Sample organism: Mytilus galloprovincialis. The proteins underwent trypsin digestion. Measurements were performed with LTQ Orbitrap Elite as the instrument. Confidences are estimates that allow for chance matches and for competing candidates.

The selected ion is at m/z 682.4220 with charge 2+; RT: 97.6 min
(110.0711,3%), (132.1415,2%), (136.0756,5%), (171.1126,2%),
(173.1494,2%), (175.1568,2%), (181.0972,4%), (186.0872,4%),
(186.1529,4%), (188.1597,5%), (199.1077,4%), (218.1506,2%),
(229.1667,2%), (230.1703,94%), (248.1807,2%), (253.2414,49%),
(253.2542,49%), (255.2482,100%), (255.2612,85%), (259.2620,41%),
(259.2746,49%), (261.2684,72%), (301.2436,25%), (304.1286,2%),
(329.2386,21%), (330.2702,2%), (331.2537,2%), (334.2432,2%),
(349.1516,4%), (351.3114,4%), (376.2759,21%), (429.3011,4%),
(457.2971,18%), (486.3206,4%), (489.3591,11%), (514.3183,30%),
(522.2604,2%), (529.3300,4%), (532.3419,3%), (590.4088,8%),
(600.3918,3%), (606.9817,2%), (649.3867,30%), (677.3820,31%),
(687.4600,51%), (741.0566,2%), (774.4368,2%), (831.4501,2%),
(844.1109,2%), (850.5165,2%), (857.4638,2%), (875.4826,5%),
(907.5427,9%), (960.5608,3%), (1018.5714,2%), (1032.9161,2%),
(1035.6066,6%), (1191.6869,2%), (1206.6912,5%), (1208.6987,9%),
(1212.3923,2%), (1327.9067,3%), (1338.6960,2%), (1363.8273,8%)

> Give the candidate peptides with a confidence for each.
(tmt)-VQGYPTIK(tmt), probability 0.99

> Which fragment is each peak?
{"immonium Y": 136.0756, "tag ion": 230.1703, "a1": 301.2436, "b1": 329.2386, "internal-QGY": 349.1516, "y1": 376.2759, "a2": 429.3011, "b2": 457.2971, "a3": 486.3206, "y2": 489.3591, "b3": 514.3183, "y3": 590.4088, "a4": 649.3867, "b4": 677.3820, "y4": 687.4600, "b5": 774.4368, "y5": 850.5165, "b6-H2O": 857.4638, "b6": 875.4826, "y6": 907.5427, "y7-NH3": 1018.5714, "y7": 1035.6066, "prec": 1363.8273}

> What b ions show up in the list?
b1, b2, b3, b4, b5 and b6.

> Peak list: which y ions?
y1, y2, y3, y4, y5, y6 and y7.

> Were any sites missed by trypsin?
No missed cleavages.